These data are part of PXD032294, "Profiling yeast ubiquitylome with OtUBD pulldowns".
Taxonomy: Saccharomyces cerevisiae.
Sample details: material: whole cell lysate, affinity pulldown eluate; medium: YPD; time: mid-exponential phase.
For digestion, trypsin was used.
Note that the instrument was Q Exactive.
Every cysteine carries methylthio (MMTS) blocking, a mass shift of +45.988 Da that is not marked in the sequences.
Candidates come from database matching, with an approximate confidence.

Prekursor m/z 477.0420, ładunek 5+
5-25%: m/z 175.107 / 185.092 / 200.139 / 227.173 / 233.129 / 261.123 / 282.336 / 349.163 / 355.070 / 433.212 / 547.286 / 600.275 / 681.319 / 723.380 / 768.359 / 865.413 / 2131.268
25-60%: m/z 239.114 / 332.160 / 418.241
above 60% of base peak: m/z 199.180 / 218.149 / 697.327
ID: IITTHTPHSSKEPSPAPHSNDK (0.60) / none of these (0.40)
Measured neutral mass: 2380.174 Da
Peaks accounted for:
185.092 internal PS
199.180 a2
227.173 b2
239.114 internal TH
349.163 y6^2+
433.212 y8^2+
600.275 y5
697.327 y6
768.359 y7
865.413 y8